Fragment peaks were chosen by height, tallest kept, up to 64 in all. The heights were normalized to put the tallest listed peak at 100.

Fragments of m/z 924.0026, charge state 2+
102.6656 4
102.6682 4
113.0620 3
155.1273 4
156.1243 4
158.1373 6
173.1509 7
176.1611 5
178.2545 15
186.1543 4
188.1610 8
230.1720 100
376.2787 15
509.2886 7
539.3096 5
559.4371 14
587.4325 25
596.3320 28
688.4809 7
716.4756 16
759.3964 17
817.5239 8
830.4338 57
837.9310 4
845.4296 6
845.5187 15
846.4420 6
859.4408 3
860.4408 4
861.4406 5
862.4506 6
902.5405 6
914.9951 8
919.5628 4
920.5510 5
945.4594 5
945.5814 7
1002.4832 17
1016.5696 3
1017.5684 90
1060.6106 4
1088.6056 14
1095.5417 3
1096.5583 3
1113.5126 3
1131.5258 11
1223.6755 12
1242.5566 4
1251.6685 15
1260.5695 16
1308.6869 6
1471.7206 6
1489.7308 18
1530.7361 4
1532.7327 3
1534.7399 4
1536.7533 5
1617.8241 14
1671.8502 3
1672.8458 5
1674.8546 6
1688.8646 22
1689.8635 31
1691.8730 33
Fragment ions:
y1: 376.2787
y2: 539.3096
y3: 596.3320
y4: 759.3964
y5: 830.4338
y6: 945.4594
y7: 1002.4832
y8: 1131.5258
y9: 1260.5695
b1: 587.4325
b2: 716.4756
b3: 845.5187
b4: 902.5405
b5: 1017.5684
b5++: 509.2886
b6: 1088.6056
b7: 1251.6685
b8: 1308.6869
b9: 1471.7206
y8-H2O: 1113.5126
y9-H2O: 1242.5566
a1: 559.4371
a2: 688.4809
a3: 817.5239
a6: 1060.6106
a7: 1223.6755
p-H2O++: 914.9951
cleaved tag: 230.1720
Leading candidate: (tmt)-K(tmt)EEGDAYGM(diox)K(tmt) [90%]
Molecular formula: C71[13C]12H134N15[15N]3O26S
Calculated monoisotopic mass: 1845.9751 Da
Share of listed intensity explained: 66%
Backbone bonds with an ion: 9 of 9
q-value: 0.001
Protein's organism: Desulfitobacterium hafniense
Neutral mass: 1845.991 Da
Residues the ladder does not order: none

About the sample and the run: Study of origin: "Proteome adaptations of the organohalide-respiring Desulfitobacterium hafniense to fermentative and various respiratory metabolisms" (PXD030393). This sample is of Desulfitobacterium hafniense DCB-2 origin. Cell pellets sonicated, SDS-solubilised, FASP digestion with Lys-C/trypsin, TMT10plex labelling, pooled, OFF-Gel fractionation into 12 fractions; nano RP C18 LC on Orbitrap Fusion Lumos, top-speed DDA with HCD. Sample conditions: strain: DCB-2; material: cells; extract: OFF-Gel peptide fraction; fraction: 02. Digest: trypsin. The instrument was Orbitrap Fusion Lumos, and the fragmentation method was HCD.